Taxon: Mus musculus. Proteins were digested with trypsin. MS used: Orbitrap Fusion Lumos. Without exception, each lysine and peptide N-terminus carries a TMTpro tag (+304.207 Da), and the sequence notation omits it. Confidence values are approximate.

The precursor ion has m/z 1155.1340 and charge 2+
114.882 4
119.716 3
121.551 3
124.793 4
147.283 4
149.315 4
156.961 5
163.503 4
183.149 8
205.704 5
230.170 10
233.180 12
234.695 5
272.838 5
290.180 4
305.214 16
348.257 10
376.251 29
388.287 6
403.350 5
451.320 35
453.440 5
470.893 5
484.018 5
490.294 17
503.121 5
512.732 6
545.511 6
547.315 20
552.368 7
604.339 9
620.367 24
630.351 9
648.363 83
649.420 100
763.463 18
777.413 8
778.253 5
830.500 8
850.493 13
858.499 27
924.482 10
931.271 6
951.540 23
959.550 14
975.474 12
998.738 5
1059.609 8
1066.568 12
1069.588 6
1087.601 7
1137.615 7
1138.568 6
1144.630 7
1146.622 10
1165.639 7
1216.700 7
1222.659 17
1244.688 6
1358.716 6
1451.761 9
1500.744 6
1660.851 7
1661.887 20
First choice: ANGTPITQGVDTSNPTK [very strong]
Modifications: only the fixed ones
Mass error: +0.6 ppm
Explained intensity: 71%
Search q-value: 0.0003
Interpreted peaks: 305.214 [tag ion]; 348.257 [a1]; 376.251 [b1]; 451.320 [y1]; 490.294 [b2]; 547.315 [b3]; 552.368 [y2]; 620.367 [a4]; 630.351 [b4-H2O]; 648.363 [b4]; 649.420 [y3]; 763.463 [y4]; 830.500 [a6]; 850.493 [y5]; 858.499 [b6]; 951.540 [y6]; 959.550 [b7]; 1059.609 [a8]; 1066.568 [y7]; 1069.588 [b8-H2O]; 1087.601 [b8]; 1144.630 [b9]; 1146.622 [precursor-NH3 2+]; 1165.639 [y8]; 1222.659 [y9]; 1358.716 [b11]; 1451.761 [y11]; 1660.851 [b14]